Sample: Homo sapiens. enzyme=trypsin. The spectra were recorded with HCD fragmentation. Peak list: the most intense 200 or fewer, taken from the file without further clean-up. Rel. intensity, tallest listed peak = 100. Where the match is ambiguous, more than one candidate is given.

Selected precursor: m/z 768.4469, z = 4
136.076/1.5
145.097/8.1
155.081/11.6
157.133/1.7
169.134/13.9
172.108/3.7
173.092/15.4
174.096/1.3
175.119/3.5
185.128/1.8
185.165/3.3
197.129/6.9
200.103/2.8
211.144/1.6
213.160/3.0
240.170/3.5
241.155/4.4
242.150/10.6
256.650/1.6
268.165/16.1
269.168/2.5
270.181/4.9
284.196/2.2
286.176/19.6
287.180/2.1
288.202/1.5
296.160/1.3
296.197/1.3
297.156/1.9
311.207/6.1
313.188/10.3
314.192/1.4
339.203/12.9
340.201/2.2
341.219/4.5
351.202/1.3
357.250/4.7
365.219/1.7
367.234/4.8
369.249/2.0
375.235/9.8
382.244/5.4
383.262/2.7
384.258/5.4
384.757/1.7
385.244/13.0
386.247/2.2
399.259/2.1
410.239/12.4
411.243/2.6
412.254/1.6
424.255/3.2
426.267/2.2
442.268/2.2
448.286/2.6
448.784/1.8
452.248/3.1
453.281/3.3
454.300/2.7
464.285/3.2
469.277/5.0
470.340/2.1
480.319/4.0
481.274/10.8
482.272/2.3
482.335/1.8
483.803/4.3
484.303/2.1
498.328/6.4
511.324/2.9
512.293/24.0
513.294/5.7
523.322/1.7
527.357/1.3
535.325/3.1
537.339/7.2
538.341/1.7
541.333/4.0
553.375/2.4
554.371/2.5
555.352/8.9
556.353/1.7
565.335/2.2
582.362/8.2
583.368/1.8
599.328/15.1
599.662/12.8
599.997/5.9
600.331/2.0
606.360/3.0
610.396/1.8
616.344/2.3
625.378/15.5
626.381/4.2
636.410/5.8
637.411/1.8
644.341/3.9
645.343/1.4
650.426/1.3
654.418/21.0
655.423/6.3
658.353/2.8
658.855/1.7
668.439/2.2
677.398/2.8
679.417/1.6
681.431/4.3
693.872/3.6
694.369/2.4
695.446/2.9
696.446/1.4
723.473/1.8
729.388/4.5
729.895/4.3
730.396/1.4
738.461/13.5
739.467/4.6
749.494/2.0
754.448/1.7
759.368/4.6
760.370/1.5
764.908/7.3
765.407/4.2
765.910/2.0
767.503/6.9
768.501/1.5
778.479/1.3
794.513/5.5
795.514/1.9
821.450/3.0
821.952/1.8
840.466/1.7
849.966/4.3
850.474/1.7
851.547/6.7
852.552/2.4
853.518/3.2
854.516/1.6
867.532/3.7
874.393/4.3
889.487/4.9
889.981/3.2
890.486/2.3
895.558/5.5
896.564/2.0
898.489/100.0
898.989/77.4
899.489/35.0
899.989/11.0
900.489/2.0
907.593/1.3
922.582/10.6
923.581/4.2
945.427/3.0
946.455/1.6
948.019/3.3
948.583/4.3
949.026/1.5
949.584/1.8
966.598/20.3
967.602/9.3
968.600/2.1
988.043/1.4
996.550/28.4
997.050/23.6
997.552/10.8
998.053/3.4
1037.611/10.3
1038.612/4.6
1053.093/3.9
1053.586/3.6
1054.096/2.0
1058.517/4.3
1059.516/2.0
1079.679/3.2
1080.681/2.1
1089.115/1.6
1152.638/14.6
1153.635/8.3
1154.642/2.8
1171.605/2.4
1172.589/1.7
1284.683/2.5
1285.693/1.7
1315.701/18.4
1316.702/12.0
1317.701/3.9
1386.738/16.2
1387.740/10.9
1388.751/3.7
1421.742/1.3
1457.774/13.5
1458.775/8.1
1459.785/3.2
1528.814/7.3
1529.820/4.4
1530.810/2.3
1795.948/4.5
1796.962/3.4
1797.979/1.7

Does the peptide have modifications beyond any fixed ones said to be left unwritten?
No.

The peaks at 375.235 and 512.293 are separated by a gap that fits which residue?
That is a gap of 137.058, so it matches histidine (H) (residue mass 137.059).

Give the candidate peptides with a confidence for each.
- TALVLGVIQALPVPGLAAAYDDALLIHSLR - 0.99

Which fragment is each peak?
175.119 y1; 288.202 y2; 375.235 y3; 512.293 y4; 256.650 y4++; 625.378 y5; 738.461 y6; 851.547 y7; 922.582 y8; 1037.611 y9; 1152.638 y10; 1315.701 y11; 658.353 y11++; 1386.738 y12; 693.872 y12++; 1457.774 y13; 729.388 y13++; 1528.814 y14; 764.908 y14++; 821.450 y15++; 849.966 y16++; 898.489 y17++; 599.328 y17+++; 948.019 y18++; 996.550 y19++; 1053.093 y20++; 173.092 b2; 286.176 b3; 385.244 b4; 498.328 b5; 555.352 b6; 654.418 b7; 895.558 b9; 966.598 b10; 1079.679 b11; 453.281 y8-NH3++; 889.487 y17-H2O++; 988.043 y19-NH3++; 155.081 b2-H2O; 268.165 b3-H2O; 367.234 b4-H2O; 480.319 b5-H2O; 537.339 b6-H2O; 636.410 b7-H2O; 749.494 b8-H2O; 948.583 b10-H2O; 145.097 a2; 357.250 a4; 527.357 a6; 157.133 int AL-CO; 169.134 int PV-CO; 172.108 int QA-CO; 185.128 int AL; 185.165 int LV-CO; 197.129 int PV; 200.103 int QA; 211.144 int LP; 213.160 int LV; 242.150 int IQ; 270.181 int VLG; 284.196 int ALV; 313.188 int IQA; 339.203 int PGLA; 341.219 int VIQ; 351.202 int PVPG; 369.249 int VLGV; 383.262 int LVLG; 410.239 int QALP; 412.254 int VIQA; 464.285 int PVPGL; 481.274 int PGLAAA; 535.325 int PVPGLA; 136.076 immonium Y; 174.096 b2 iso1; 269.168 b3-H2O iso1; 287.180 b3 iso1; 314.192 int IQA iso1; 386.247 b4 iso1; 411.243 int QALP iso1; 513.294 y4 iso1; 538.341 b6-H2O iso1; 556.353 b6 iso1; 599.662 y17+++ iso1; 599.997 y17+++ iso2; 600.331 y17+++ iso3; 626.381 y5 iso1; 637.411 b7-H2O iso1; 655.423 b7 iso1; 658.855 y11++ iso1; 694.369 y12++ iso1; 729.895 y13++ iso1; 730.396 y13++ iso2; 739.467 y6 iso1; 765.407 y14++ iso1; 765.910 y14++ iso2; 821.952 y15++ iso1; 850.474 y16++ iso1; 852.552 y7 iso1; 889.981 y17-H2O++ iso1; 890.486 y17-H2O++ iso2; 896.564 b9 iso1; 898.989 y17++ iso1; 899.489 y17++ iso2; 899.989 y17++ iso3; 923.581 y8 iso1; 949.584 b10-H2O iso1; 967.602 b10 iso1; 968.600 b10 iso2; 997.050 y19++ iso1; 997.552 y19++ iso2; 998.053 y19++ iso3; 1038.612 y9 iso1; 1053.586 y20++ iso1; 1054.096 y20++ iso2; 1080.681 b11 iso1; 1153.635 y10 iso1; 1154.642 y10 iso2; 1316.702 y11 iso1; 1317.701 y11 iso2; 1387.740 y12 iso1; 1388.751 y12 iso2; 1458.775 y13 iso1; 1459.785 y13 iso2; 1529.820 y14 iso1

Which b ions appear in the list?
b2, b3, b4, b5, b6, b7, b9, b10 and b11.